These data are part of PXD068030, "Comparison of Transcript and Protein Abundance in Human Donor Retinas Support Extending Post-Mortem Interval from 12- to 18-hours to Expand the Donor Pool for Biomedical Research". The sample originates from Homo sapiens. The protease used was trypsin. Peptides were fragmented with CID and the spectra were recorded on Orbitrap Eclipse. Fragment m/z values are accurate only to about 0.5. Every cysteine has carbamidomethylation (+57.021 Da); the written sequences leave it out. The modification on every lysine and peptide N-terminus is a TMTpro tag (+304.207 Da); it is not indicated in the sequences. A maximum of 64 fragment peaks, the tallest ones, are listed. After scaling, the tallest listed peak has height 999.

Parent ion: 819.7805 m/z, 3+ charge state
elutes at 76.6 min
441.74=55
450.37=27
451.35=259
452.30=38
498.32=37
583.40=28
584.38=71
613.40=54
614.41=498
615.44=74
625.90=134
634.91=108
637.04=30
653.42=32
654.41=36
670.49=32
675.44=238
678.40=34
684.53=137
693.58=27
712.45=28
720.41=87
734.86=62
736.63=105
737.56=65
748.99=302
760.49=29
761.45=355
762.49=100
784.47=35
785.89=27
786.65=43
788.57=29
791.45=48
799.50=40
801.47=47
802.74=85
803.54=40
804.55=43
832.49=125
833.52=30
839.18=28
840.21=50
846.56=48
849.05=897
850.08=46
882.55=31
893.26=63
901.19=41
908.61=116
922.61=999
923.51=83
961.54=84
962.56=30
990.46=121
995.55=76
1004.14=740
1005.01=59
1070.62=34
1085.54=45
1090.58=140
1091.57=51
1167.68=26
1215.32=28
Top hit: NHGVVALGDTVEEAFYK - confident, 99%
Mods: only the fixed ones; Chemical formula: C99[13C]14H175N23[15N]4O33; Theoretical neutral mass: 2456.3197 Da; Error: +0.0 ppm; Share of listed intensity explained: 77%; Bond coverage: 12 of 16; Source protein: Beta-adducin (ADD2, P35612); Location: 289-305; Measured neutral mass: 2456.320 Da; Stretches of unproven order: N1-G3, V5-A6, G8-D9
Fragment ions: 441.74 b6 2+ | 451.35 y1 | 452.30 y1 iso1 | 498.32 b7 2+ | 584.38 b9 2+ | 613.40 b3 | 614.41 y2 | 615.44 y2 iso1 | 625.90 b10-H2O 2+ | 634.91 b10 2+ | 675.44 b11-H2O 2+ | 684.53 b11 2+ | 712.45 b4 | 748.99 b12 2+ | 761.45 y3 | 762.49 y3 iso1 | 788.57 y11 2+ | 832.49 y4 | 833.52 y4 iso1 | 849.05 b14 2+ | 882.55 b6 | 922.61 b15 2+ | 961.54 y5 | 962.56 y5 iso1 | 995.55 b7 | 1004.14 b16 2+ | 1090.58 y6 | 1091.57 y6 iso1 | 1167.68 b9